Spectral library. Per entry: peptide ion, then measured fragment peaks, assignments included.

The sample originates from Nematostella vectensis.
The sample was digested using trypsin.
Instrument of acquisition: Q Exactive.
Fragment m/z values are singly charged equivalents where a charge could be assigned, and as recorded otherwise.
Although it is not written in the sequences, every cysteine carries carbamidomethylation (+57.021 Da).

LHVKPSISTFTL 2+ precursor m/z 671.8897
102.0553 / 9%
104.0531 / 11%
110.0716 / 28% Imm-H
120.0810 / 80% Imm-F
129.1024 / 53%
130.0864 / 13%
132.1020 / 11% y1
136.0757 / 26%
147.1129 / 24%
166.0613 / 18%
174.0585 / 8%
175.1194 / 11%
183.1121 / 9%
185.0921 / 8%
200.1398 / 13%
211.1084 / 10%
213.0871 / 15%
215.1390 / 14% y2-H2O
221.1284 / 17%
223.1554 / 12% a2
228.1343 / 73%
232.1115 / 17%
233.1494 / 59% y2
234.1237 / 17%
235.1069 / 27%
244.1655 / 13%
249.1232 / 19%
251.1502 / 100% b2
263.1026 / 24%
301.1273 / 15%
326.1721 / 10%
340.1403 / 8%
350.2180 / 52% b3
362.2071 / 9% y3-H2O
372.1220 / 15%
394.1448 / 8%
470.3332 / 9%
487.2489 / 15%
559.2923 / 9%
724.3184 / 11%
732.4070 / 20%
775.4934 / 8%
835.3495 / 9%
840.4859 / 26%
862.5046 / 8% b8
895.4874 / 8%
897.3946 / 8%
927.5421 / 21%
943.5059 / 9%
945.5539 / 35% b9-H2O
963.5620 / 18% b9
1010.4882 / 7%
1074.6042 / 14%
1082.6384 / 19% a10
1092.6202 / 37% y10
1110.6270 / 8% b10
1110.6362 / 20%
1193.6624 / 16% b11-H2O
1211.6801 / 17% b11
1324.7646 / 20%
1350.7166 / 7%
1625.8320 / 17%
1675.8888 / 67%
1752.8842 / 25%
Certainty: confident, 99%

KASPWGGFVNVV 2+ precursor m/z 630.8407
87.0558 / 20% Imm-N
91.0546 / 4%
118.0865 / 14% y1
120.0811 / 40% Imm-F
129.1024 / 33%
130.0655 / 5%
130.0860 / 3%
133.0430 / 8%
136.0758 / 100%
147.1128 / 11%
159.0916 / 38% Imm-W
169.1335 / 3%
171.1125 / 4%
179.0816 / 50%
186.1240 / 21%
197.1289 / 9%
200.1397 / 5% b2
201.1229 / 4%
202.0819 / 3%
207.0762 / 33%
214.1186 / 27%
215.1385 / 8%
217.1548 / 17% y2
229.1541 / 3%
268.1644 / 11%
284.1397 / 4%
286.1389 / 8%
287.1711 / 12% b3
299.1393 / 19%
301.1543 / 13%
310.1760 / 20%
318.1812 / 9%
319.1193 / 4%
327.1341 / 5%
360.1890 / 12%
365.1438 / 4%
370.1407 / 9%
416.2108 / 4% b8²⁺
506.2976 / 49%
514.2551 / 4% b10-NH3²⁺
522.7658 / 5% b10²⁺
559.3253 / 3%
563.7982 / 3%
570.3019 / 3% b5
574.2905 / 3%
577.3341 / 13% y5
644.3196 / 3% int PWGGFV
684.3353 / 10%
690.4172 / 10%
758.3661 / 4%
765.4128 / 3%
804.4553 / 9%
813.3963 / 4% b8-H2O
831.4135 / 41% b8
891.4923 / 29%
925.4404 / 5%
930.4841 / 33% b9
1016.5085 / 3%
1027.4951 / 12% b10-NH3
1044.5269 / 72% b10
1054.5452 / 9%
1055.5314 / 3%
1143.5841 / 3%
1143.5959 / 9% b11
Certainty: confident, 99%

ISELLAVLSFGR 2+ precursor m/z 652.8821
97.9308 / 6%
101.0713 / 15%
102.0553 / 19% Imm-E
104.0532 / 14%
110.0717 / 26%
120.0810 / 90% Imm-F
129.1022 / 50%
130.0653 / 6%
130.0864 / 4%
136.0757 / 52%
143.1181 / 4%
147.1126 / 14%
157.1335 / 14% int LA-CO
159.0758 / 4%
159.0917 / 18%
171.0765 / 4%
173.1288 / 27% a2
175.1189 / 11% y1
183.1128 / 19% b2-H2O
183.1499 / 5%
185.1281 / 4% int LA
185.1649 / 15% int VL-CO
187.1447 / 11%
197.1275 / 4%
199.0722 / 5% int SE-H2O
199.1802 / 4% int LL-CO
200.1396 / 4%
201.1231 / 27% b2
211.1089 / 4%
213.1597 / 5% int VL
215.1393 / 13% int EL-CO
217.0800 / 5% int SE
226.1178 / 6%
227.1745 / 5% int LL
228.1344 / 17%
233.1653 / 4%
235.1078 / 5% int SF
241.0809 / 4%
243.1339 / 12% int EL
249.1231 / 4%
258.1083 / 6%
274.1230 / 4%
312.1550 / 33% b3-H2O
330.1658 / 43% b3
357.1764 / 4%
360.0286 / 4%
398.2302 / 5%
415.2543 / 4% a4
425.2393 / 7% b4-H2O
443.2497 / 20% b4
466.2433 / 31% y4
496.2742 / 7%
514.2936 / 4%
579.3236 / 41% y5
650.3625 / 4%
678.3920 / 37% y6
749.4292 / 100% y7
768.1268 / 4%
817.4943 / 11%
825.4585 / 4%
862.5161 / 57% y8
975.6009 / 15% y9
1105.6102 / 7%
1191.6628 / 11% y11
Certainty: confident, 99%